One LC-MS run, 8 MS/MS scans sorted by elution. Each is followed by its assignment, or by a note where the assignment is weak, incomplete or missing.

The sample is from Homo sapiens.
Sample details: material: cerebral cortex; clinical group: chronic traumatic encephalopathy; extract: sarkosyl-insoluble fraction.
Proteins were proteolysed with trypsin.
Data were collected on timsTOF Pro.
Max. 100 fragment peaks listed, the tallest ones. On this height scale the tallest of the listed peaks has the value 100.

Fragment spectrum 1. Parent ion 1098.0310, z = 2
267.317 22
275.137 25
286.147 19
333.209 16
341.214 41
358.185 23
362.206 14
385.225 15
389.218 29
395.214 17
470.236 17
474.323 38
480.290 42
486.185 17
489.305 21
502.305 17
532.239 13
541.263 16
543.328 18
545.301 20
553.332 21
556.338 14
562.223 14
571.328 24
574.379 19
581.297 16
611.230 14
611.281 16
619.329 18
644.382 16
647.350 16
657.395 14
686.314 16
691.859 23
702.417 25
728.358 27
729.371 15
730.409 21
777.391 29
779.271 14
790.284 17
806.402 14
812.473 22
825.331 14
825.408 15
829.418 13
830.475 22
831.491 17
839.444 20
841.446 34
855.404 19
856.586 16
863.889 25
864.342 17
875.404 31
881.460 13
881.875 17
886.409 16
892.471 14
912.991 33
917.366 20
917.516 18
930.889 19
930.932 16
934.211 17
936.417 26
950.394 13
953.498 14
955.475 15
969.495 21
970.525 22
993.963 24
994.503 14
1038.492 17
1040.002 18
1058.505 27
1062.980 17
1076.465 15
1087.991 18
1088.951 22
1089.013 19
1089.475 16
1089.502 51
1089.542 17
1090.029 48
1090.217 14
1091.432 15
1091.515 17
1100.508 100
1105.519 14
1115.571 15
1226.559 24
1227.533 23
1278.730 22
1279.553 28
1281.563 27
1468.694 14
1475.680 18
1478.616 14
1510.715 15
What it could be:
1. N[Deamidated]GLLSNQLQSSEDEQAFVSK, probability 0.35
2. anything else, probability 0.65
Peak annotations: 333.21 -> y3, 480.29 -> y4, 728.36 -> b7, 841.45 -> b8, 855.40 -> y15²⁺, 955.48 -> y17²⁺, 969.50 -> b9, 1089.01 -> precursor-H2O²⁺, 1089.50 -> precursor-NH3²⁺, 1226.56 -> y11

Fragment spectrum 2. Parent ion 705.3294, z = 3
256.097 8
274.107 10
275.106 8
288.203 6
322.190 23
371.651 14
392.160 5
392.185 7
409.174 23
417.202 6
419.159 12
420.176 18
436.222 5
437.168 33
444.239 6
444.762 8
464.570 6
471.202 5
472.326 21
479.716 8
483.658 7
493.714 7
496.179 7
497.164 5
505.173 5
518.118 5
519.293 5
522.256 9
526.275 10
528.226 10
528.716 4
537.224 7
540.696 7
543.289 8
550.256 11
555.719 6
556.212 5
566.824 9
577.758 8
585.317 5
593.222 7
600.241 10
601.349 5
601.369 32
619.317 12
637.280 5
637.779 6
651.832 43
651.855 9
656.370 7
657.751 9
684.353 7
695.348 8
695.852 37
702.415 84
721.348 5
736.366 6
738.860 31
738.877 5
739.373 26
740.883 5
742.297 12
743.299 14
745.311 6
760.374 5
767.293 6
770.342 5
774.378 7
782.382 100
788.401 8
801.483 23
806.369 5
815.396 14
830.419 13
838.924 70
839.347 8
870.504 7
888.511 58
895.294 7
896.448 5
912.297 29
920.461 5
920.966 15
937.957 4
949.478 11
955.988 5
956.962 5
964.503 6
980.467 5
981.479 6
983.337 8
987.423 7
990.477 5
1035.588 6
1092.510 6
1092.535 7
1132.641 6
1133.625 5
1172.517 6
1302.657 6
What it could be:
1. DSAYISSSPLGSHQVFDFR selected as M+1, probability 0.50
2. anything else, probability 0.50
Peak annotations: 256.10 -> b3-H2O, 274.11 -> b3, 322.19 -> y2, 409.17 -> a4, 419.16 -> b4-H2O, 437.17 -> b4, 522.26 -> a5, 550.26 -> b5, 637.28 -> b6, 651.83 -> y11²⁺, 695.35 -> y12²⁺, 695.85 -> y12²⁺ 13C, 738.86 -> y13²⁺, 782.38 -> y14²⁺, 830.42 -> y15-NH3²⁺, 838.92 -> y15²⁺, 920.46 -> y16²⁺, 920.97 -> y16²⁺ 13C, 955.99 -> y17²⁺, 990.48 -> y18-H2O²⁺, 1092.51 -> y9, 1302.66 -> y11

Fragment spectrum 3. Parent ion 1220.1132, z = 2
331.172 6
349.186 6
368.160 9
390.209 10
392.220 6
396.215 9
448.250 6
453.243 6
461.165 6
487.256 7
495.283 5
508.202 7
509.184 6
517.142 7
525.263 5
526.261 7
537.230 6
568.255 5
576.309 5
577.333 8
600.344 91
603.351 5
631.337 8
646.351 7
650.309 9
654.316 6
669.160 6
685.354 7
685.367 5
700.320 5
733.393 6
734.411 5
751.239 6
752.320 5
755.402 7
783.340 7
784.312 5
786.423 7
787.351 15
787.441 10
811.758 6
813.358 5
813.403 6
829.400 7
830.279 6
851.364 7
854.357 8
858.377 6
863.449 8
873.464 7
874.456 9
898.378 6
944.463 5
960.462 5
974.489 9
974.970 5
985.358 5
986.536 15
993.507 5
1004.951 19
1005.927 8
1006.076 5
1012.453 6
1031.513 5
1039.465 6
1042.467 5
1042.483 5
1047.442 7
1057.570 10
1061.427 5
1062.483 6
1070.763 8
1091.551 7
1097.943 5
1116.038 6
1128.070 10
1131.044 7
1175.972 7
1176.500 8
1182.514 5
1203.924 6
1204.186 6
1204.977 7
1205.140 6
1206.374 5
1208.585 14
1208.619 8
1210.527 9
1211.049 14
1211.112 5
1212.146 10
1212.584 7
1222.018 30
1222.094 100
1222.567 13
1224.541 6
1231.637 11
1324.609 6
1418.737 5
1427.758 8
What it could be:
1. VSAGEQQSPQPVSSALSWPITGGR, probability 0.90
Specificity: one end was not made by the enzyme
Peak annotations: 390.21 -> y4, 600.34 -> y6, 700.32 -> b7, 786.42 -> y7, 787.35 -> b8, 873.46 -> y8, 986.54 -> y9, 1012.45 -> b10, 1057.57 -> y10, 1091.55 -> y21²⁺, 1208.59 -> b12, 1211.11 -> precursor-H2O²⁺, 1231.64 -> y12, 1427.76 -> y14

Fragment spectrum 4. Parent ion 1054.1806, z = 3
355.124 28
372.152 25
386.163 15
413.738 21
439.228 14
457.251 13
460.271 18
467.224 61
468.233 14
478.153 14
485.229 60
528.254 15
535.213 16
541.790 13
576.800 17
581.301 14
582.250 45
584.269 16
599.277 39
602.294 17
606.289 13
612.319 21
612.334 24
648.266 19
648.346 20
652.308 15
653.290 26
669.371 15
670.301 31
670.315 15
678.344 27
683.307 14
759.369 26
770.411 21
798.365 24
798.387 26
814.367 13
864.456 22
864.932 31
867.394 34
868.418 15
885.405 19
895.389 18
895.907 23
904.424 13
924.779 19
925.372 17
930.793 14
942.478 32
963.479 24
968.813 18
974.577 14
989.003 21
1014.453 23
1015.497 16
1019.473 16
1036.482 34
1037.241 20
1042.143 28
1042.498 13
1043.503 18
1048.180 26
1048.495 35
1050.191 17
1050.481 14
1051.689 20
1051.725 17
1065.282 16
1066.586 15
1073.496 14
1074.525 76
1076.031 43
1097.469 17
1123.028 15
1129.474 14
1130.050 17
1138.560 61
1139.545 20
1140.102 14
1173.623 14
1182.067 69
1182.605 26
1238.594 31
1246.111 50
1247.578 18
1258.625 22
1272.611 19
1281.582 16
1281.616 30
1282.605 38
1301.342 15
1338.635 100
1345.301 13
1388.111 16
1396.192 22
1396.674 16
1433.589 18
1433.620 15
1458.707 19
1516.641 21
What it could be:
1. EGANINAQSQN[Deamidated]GFTPLYMAAQENHIDVVK, probability 0.75
2. anything else, probability 0.25
Peak annotations: 355.12 -> b4-NH3, 372.15 -> b4, 460.27 -> y4, 467.22 -> b5-H2O, 485.23 -> b5, 576.80 -> y10²⁺, 582.25 -> b6-NH3, 599.28 -> b6, 612.32 -> y11²⁺, 652.31 -> b7-H2O, 653.29 -> b7-NH3, 670.32 -> b7, 759.37 -> y13²⁺, 798.37 -> b8, 864.46 -> y15²⁺, 867.39 -> b9-H2O, 885.41 -> b9, 1048.18 -> precursor-H2O³⁺, 1048.50 -> precursor-NH3³⁺, 1074.53 -> y19²⁺, 1130.05 -> y20-NH3²⁺, 1138.56 -> y20²⁺, 1182.07 -> y21²⁺, 1246.11 -> y22²⁺, 1272.61 -> y23-H2O²⁺, 1281.62 -> y23²⁺, 1338.64 -> y24²⁺, 1433.62 -> b14

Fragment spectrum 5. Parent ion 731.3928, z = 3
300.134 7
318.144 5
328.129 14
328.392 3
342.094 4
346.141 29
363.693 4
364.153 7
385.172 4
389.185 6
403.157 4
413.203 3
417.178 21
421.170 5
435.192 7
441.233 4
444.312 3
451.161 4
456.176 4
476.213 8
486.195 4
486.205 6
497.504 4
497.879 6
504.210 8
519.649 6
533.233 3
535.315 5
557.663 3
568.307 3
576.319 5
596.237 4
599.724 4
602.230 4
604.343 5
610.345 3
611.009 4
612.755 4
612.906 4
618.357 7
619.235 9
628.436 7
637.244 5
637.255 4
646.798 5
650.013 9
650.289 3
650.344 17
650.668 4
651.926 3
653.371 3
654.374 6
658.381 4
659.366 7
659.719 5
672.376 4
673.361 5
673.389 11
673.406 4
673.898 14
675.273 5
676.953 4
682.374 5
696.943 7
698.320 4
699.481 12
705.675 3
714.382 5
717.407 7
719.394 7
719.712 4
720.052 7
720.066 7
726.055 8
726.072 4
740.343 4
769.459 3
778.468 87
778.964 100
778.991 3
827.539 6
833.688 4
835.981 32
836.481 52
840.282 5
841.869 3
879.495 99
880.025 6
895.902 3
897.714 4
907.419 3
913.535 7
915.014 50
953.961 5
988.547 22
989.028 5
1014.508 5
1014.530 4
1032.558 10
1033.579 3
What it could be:
1. ESFASDPILYRPVAVALDTK, probability 0.90
Specificity: one end was not made by the enzyme
Peak annotations: 346.14 -> b3-H2O, 364.15 -> b3, 413.20 -> internal-SDPI, 417.18 -> b4-H2O, 421.17 -> internal-FASD, 435.19 -> b4, 504.21 -> b5-H2O, 535.32 -> y10²⁺, 610.35 -> y17³⁺, 619.24 -> b6-H2O, 637.24 -> b6, 659.37 -> y18³⁺, 673.39 -> y12²⁺, 717.41 -> y7, 769.46 -> y14-H2O²⁺, 778.47 -> y14²⁺, 778.96 -> y14²⁺ 13C, 835.98 -> y15²⁺, 836.48 -> y15²⁺ 13C, 879.50 -> y16²⁺, 913.54 -> y9, 915.01 -> y17²⁺, 988.55 -> y18²⁺, 1014.53 -> b19-H2O²⁺

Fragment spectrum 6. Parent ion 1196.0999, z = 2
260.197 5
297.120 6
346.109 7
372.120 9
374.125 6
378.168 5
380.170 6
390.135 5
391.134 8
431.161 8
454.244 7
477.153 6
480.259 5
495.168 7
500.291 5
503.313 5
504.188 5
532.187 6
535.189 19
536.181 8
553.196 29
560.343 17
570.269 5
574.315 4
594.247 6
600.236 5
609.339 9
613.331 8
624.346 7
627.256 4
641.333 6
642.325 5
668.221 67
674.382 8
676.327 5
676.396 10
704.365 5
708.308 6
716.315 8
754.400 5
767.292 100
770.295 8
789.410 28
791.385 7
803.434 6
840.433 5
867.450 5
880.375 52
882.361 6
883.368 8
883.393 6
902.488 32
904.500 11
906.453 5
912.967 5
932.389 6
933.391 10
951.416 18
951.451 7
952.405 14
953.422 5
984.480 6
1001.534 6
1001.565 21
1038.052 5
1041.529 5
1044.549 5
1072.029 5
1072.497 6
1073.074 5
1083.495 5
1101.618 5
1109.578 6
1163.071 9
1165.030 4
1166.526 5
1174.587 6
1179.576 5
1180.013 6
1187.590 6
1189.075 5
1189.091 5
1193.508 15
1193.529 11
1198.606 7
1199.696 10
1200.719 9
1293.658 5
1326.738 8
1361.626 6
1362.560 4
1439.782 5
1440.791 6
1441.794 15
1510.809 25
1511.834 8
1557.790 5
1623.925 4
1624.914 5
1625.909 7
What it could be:
1. [Carbamyl]-MESYDVIANQPVVIDNGSGVIK, probability 0.85
2. anything else, probability 0.15
Peak annotations: 260.20 -> y2, 391.13 -> b3, 503.31 -> y5, 536.18 -> b4-H2O, 560.34 -> y6, 674.38 -> y7, 789.41 -> y8, 902.49 -> y9, 952.41 -> b8, 1001.57 -> y10, 1044.55 -> y20²⁺, 1187.59 -> precursor-NH3²⁺, 1439.78 -> y14, 1440.79 -> y14 13C, 1510.81 -> y15, 1623.93 -> y16, 1624.91 -> y16 13C, 1625.91 -> y16 13C2

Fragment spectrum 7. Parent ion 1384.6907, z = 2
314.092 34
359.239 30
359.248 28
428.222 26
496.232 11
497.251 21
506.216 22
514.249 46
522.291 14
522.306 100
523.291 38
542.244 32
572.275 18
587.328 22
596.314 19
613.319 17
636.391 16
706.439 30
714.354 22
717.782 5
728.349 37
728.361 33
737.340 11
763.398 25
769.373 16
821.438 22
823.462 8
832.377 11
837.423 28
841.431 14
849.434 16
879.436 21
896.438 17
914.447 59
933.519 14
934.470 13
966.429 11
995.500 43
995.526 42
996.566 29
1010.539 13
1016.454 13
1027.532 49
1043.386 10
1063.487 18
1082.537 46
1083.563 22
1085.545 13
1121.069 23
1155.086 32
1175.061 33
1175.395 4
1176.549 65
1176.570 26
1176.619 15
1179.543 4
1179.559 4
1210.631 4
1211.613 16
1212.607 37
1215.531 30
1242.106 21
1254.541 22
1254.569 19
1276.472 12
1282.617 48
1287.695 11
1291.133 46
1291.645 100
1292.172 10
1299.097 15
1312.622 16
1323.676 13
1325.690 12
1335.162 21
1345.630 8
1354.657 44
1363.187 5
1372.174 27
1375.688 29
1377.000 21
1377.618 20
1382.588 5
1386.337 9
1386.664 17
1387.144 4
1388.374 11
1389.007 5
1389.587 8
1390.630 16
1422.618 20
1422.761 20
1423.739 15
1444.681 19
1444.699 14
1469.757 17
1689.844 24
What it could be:
1. VSPETVDSVIM[Oxidation]GNVLQSSSDAIYLAR selected as M+1, probability 0.80
2. VSPETVDSVIM[Oxidation]GN[Deamidated]VLQSSSDAIYLAR, probability 0.05
3. anything else, probability 0.15
Peak annotations for the first candidate: 359.24 -> y3, 496.23 -> b5-H2O, 514.25 -> b5, 522.31 -> y4, 542.24 -> internal-PETVD, 613.32 -> b6, 728.35 -> b7, 821.44 -> y7, 896.44 -> b9-H2O, 914.45 -> b9, 995.53 -> y9, 1027.53 -> b10, 1082.54 -> y10, 1282.62 -> y24-NH3²⁺, 1291.13 -> y24²⁺, 1291.65 -> y24²⁺ 13C, 1323.68 -> y12, 1345.63 -> b13, 1375.69 -> precursor-NH3²⁺, 1422.76 -> y13, 1444.70 -> b14

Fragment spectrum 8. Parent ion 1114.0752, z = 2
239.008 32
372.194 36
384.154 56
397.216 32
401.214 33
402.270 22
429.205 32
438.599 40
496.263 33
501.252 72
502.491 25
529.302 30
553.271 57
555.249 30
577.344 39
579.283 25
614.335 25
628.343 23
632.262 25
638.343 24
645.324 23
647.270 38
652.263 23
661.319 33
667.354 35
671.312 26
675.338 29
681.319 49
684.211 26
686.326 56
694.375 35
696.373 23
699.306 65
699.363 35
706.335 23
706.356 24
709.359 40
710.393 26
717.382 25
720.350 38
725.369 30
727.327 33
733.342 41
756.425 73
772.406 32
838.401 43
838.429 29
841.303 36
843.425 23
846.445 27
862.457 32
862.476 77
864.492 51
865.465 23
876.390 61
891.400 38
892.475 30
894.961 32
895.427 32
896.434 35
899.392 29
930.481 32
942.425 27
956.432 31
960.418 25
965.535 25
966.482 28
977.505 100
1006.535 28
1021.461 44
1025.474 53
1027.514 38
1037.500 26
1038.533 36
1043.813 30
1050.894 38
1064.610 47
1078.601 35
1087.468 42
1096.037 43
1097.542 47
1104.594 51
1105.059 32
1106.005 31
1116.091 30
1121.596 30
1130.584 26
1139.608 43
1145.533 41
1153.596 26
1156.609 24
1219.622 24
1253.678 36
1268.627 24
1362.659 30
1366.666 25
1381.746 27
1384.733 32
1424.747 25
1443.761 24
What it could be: no reliable match